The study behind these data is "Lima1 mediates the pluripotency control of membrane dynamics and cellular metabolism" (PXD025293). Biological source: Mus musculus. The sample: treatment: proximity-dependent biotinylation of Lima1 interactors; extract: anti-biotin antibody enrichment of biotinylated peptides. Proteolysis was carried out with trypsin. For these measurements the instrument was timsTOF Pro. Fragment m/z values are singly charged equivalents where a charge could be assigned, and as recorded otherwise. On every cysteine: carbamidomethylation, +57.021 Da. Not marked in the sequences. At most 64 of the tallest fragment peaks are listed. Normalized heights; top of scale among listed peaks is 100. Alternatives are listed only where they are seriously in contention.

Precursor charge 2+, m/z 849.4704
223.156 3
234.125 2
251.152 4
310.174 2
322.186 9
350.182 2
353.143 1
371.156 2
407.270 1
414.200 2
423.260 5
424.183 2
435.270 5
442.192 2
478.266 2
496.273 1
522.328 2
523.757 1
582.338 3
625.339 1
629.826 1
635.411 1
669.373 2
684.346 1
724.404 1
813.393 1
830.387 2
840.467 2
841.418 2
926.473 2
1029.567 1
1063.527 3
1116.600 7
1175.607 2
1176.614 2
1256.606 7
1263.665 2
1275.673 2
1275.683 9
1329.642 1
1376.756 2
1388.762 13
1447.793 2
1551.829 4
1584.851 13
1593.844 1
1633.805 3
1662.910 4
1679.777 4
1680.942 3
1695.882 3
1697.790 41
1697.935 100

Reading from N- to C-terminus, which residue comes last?
Lysine, i.e. K.

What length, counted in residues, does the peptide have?
The peptide has 14 residues.

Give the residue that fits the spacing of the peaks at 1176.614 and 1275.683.
The gap amounts to 99.069; the matching residue is valine (V) at residue mass 99.068.

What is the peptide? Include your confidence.
LHALFSQEHLVIYK
How sure: 99%

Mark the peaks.
y2 +YK 310.17, y3 +I 423.26, y4 +V 522.33, y5 +L 635.41, y8 +QEH 1029.57, y9 +S 1116.60, y10 +F 1263.67, y11 +L 1376.76, y12 +A 1447.79, y12^2+ 724.40, y13 +H 1584.85, b2 +LH 251.15, b3 +A 322.19, b4 +L 435.27, b5 +F 582.34, b6 +S 669.37, b8 +QE 926.47, b9 +H 1063.53, b10 +L 1176.61, b11 +V 1275.68, b12 +I 1388.76, b13 +Y 1551.83, b9-NH3^2+ 523.76, b11-NH3^2+ 629.83, a2 223.16, p-H2O^2+ 840.47, p 1697.94